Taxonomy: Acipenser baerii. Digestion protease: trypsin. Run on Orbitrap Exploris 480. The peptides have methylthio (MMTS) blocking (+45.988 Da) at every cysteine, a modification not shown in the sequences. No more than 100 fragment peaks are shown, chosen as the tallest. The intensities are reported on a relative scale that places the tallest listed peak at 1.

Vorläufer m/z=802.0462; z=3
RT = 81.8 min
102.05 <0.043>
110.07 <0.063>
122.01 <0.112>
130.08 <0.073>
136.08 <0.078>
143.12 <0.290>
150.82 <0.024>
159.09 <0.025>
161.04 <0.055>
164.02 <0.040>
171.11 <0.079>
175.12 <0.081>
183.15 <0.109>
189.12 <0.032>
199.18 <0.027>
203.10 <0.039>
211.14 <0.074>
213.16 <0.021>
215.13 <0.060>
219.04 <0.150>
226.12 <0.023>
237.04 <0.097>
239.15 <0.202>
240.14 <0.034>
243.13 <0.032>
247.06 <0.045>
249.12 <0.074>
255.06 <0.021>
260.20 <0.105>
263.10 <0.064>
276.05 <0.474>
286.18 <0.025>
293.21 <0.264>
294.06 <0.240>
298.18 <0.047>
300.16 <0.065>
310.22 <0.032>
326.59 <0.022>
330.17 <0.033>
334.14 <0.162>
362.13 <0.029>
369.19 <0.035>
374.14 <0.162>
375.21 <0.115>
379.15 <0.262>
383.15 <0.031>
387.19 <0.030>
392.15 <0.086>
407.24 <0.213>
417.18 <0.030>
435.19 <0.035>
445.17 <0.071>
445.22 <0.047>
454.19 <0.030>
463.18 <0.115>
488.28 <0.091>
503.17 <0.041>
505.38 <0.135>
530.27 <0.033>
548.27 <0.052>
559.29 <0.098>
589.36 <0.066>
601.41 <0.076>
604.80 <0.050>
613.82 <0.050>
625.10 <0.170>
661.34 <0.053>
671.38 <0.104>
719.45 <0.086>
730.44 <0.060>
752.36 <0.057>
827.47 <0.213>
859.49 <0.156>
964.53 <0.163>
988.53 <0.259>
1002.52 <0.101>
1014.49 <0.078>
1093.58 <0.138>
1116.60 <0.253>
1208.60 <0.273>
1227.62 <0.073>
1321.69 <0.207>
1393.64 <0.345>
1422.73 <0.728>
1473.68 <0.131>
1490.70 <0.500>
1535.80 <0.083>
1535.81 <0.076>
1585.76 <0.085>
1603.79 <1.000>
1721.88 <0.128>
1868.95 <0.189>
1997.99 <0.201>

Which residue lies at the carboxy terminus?
K (lysine).

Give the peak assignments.
1422.73 y12; 276.05 b3-H2O; 1208.60 y10; 294.06 b3; 827.47 y7; 1321.69 y11; 1997.99 y17; 1868.95 y16; 964.53 y8; 334.14 int FDA; 1093.58 y9; 1721.88 y15; 463.18 int EFDA; 122.01 a1; 260.20 y2; 671.38 y5; 237.04 b2; 392.15 int EFD; 136.08 immonium Y; 1535.81 y13; 130.08 y1-NH3; 300.16 int GIE; 110.07 immonium H; 661.34 y11^2; 604.80 y10^2; 330.17 int TLD; 286.18 int AIT

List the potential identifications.
CSGIEFDAITLDEHGVTYFIK
Confidence: 0.99

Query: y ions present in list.
y2, y5, y7, y8, y9, y10, y11, y12, y13, y15, y16 and y17.

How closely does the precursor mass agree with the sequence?
The calculated m/z comes out at 802.0448, for an error of +1.7 ppm.